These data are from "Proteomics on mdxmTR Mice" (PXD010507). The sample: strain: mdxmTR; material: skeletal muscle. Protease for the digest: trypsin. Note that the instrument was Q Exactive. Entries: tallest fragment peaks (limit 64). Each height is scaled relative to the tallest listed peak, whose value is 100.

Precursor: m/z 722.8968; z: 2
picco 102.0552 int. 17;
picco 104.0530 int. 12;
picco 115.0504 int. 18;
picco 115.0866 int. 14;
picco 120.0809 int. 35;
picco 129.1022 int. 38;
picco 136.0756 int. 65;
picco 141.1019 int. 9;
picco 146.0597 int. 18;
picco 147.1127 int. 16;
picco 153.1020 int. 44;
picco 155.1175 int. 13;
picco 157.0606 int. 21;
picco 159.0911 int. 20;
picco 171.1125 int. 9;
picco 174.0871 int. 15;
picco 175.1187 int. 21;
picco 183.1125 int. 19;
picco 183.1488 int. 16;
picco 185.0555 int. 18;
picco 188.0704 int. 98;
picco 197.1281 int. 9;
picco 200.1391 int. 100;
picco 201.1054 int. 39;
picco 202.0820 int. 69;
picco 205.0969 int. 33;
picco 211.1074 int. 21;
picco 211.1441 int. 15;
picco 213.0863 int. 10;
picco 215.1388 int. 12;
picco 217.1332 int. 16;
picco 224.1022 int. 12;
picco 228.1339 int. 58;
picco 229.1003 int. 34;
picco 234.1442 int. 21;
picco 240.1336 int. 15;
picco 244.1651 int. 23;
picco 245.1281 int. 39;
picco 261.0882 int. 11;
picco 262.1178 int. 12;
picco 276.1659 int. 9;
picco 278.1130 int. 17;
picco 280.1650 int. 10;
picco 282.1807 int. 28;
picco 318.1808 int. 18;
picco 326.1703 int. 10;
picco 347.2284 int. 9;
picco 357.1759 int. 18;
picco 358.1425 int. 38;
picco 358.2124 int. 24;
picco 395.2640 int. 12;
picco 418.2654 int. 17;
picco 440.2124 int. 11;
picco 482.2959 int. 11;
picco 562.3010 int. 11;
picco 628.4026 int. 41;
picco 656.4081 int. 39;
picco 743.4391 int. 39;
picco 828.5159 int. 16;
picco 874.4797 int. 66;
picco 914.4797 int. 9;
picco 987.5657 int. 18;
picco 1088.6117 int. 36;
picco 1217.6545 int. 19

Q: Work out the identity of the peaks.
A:
ion	m/z
imm(E)	102.0552
imm(M)	104.0530
y1	175.1187
a2	200.1391
b2-NH3	211.1074
b2	228.1339
y2	276.1659
b3	357.1759
b4-H2O	440.2124
int PLGIT	482.2959
y6	656.4081
y7	743.4391
y8	874.4797
y9	987.5657
y10	1088.6117
y11	1217.6545

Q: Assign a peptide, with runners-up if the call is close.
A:
#1 NLETLMSPLGITR (confidence 0.99)

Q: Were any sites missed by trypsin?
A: No missed sites.

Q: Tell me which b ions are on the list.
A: b2 and b3.

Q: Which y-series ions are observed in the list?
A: y1, y2, y6, y7, y8, y9, y10 and y11.